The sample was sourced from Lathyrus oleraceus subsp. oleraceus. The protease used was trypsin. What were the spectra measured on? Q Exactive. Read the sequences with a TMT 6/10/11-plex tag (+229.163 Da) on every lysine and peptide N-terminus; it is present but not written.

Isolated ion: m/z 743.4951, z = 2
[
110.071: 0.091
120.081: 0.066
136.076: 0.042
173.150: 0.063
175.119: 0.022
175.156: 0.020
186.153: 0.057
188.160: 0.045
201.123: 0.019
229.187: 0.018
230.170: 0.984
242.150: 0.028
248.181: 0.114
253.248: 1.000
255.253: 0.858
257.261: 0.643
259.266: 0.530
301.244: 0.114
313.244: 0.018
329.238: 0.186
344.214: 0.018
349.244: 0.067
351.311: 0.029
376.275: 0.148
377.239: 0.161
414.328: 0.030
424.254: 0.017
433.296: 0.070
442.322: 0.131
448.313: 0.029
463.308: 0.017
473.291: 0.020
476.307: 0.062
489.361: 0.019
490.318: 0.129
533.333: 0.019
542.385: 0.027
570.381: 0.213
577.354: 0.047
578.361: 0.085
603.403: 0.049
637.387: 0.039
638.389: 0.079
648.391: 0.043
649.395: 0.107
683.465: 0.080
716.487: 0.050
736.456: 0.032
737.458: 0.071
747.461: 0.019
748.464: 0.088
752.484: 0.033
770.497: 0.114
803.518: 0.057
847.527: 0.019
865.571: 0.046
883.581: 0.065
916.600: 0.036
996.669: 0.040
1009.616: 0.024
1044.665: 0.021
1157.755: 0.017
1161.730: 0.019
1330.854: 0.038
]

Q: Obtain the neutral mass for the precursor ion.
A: The neutral mass is 1484.976 Da, from (m/z − 1.00728) × 2.

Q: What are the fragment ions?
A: 230.170 [whole tag]; 570.381 [b3]; 329.238 [b1]; 376.275 [y1]; 442.322 [b2]; 490.318 [y2]; 770.497 [b5]; 301.244 [a1]; 683.465 [b4]; 883.581 [b6]; 803.518 [y5]; 716.487 [y4]; 603.403 [y3]; 865.571 [b6-H2O]; 996.669 [b7]; 916.600 [y6]; 752.484 [b5-H2O]; 414.328 [a2]; 542.385 [a3]; 1044.665 [y7]; 473.291 [y2-NH3]; 1157.755 [y8]

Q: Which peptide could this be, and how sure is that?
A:
1) VLQLSLINK - 99%
Another precursor seems to contribute: FVTAVVGFGK, charge 2, m/z 741.96; its peaks: 433.296 [y2]; 476.307 [b2]; 577.354 [b3]; 637.387 [y4]; 648.391 [b4]; 736.456 [y5]; 747.461 [b5]